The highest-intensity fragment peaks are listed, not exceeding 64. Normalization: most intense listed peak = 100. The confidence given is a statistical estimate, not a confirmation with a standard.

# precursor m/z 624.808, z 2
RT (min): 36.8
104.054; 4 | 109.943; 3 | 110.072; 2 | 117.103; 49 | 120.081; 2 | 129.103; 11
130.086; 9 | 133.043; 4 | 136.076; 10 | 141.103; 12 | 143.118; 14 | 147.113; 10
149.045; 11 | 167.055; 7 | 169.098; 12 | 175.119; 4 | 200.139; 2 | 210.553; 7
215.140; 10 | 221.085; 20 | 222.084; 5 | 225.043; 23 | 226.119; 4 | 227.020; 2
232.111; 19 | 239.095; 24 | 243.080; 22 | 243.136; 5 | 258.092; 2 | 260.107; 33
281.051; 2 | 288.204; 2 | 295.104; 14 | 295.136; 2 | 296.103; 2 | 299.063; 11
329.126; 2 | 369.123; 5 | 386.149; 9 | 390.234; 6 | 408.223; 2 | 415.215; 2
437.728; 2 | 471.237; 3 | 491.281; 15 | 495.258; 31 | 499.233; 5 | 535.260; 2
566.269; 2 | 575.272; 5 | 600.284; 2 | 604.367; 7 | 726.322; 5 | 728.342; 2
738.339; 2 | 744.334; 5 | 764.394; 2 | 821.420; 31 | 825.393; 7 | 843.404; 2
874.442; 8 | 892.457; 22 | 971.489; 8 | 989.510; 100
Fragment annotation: 129.103 -> y1-H2O | 130.086 -> y1-NH3 | 133.043 -> Imm-C(cam) | 141.103 -> PA-CO internal | 147.113 -> y1 | 169.098 -> PA internal | 215.140 -> IT internal | 226.119 -> PAG internal | 232.111 -> a2 | 258.092 -> C(+57.02)P internal | 260.107 -> b2 | 329.126 -> C(+57.02)PA internal | 386.149 -> C(+57.02)PAG internal | 390.234 -> y4 | 437.728 -> y9-H2O++ | 491.281 -> y5 | 495.258 -> y10++ | 499.233 -> PAGC(+57.02)I internal | 566.269 -> y11-H2O++ | 575.272 -> y11++ | 600.284 -> PAGC(+57.02)IT internal | 604.367 -> y6 | 764.394 -> y7 | 821.420 -> y8 | 874.442 -> y9-H2O | 892.457 -> y9 | 971.489 -> y10-H2O | 989.510 -> y10
Call: VC(+57.02)PAGC(+57.02)ITGSVK [secure]
Modifications: carbamidomethylation on C2 and carbamidomethylation on C6 | Monoisotopic mass: 1247.6002 Da | Intensity explained: 57% | Backbone bonds with an ion: 9 of 11 | Protein match: Iron-only hydrogenase,electron-transferring subunit HymB-like (CD630_34060, Q180Q4) | Protein positions: 589-600 | Taxon: Clostridioides difficile

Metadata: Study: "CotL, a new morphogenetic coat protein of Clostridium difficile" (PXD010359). The biological material was derived from Clostridioides difficile 630. Recorded for this sample: strain: 630; material: spores; extract: total spore proteins, urea 8 M. The digesting enzyme was trypsin. How were the spectra acquired? On Q Exactive HF, using HCD.